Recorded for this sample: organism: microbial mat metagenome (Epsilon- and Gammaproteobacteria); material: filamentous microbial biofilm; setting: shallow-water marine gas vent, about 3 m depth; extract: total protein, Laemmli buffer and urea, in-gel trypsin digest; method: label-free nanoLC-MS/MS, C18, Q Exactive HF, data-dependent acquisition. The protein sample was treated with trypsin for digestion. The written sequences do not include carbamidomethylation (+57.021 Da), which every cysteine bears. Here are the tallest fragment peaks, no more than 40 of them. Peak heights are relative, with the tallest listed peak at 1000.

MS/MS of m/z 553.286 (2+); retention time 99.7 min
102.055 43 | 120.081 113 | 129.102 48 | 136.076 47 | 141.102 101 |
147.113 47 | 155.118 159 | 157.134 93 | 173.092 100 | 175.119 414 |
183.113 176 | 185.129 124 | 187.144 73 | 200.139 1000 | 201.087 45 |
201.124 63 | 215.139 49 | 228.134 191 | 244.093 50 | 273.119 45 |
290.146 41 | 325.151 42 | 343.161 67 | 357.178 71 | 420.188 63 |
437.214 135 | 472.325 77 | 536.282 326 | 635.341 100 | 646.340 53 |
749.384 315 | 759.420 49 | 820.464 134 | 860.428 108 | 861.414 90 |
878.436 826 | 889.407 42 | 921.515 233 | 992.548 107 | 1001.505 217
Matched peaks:
y1 175.119
y2 290.146
y3 437.214
y4 536.282
y7 878.436
b2 228.134
b3 357.178
y2-NH3 273.119
y3-NH3 420.188
y7-H2O 860.428
y7-NH3 861.414
a2 200.139
int EN 244.093
int ENV-H2O 325.151
int ENV 343.161
immonium E 102.055
immonium F 120.081
Best hit: NIENVVFDR, very high
Modifications: none
Formula: C48H76N14O16
Theoretical neutral mass: 1104.5564 Da
Intensity explained: 60%
Bond coverage: 6 of 8
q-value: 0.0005
Stretches of unproven order: N1-I2, N4-V5